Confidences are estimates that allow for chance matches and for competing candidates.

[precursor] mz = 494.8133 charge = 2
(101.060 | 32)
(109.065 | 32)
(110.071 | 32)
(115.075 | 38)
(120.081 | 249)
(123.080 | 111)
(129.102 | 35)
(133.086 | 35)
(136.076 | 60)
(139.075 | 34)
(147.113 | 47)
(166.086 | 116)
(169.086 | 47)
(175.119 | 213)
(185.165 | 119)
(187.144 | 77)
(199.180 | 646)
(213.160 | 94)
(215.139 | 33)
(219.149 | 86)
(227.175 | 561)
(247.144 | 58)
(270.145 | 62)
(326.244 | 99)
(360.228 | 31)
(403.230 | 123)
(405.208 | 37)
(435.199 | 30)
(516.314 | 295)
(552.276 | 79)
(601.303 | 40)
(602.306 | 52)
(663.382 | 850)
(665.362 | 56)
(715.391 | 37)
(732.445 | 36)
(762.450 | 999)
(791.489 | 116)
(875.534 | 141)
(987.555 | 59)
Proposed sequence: LLVFILDR [near certain]
Formula: C48H81N11O11
Precursor mass error: +0.3 ppm
Matched intensity: 77%
Bond coverage: 6 of 7
Neutral mass: 987.612 Da
Residues whose order the peaks leave open: L6-D7
Peak labels:
120.08	immonium F
175.12	y1+
185.17	LV-CO internal
199.18	a2+
213.16	LV internal
219.15	VF-CO internal
227.18	b2+
247.14	VF internal
326.24	b3+
360.23	LVF internal
403.23	y3+
516.31	y4+
663.38	y5+
762.45	y6+
875.53	y7+

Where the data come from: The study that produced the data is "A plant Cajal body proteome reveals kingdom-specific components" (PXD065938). Biological source: Nicotiana benthamiana. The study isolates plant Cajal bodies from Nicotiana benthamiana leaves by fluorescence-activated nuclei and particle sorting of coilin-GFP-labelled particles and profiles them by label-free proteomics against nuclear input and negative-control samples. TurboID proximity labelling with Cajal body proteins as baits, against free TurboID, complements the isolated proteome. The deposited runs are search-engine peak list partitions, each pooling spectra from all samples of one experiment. Digested with trypsin. The peak lists were processed by MaxQuant, which moves fragments of known charge to their 1+ m/z.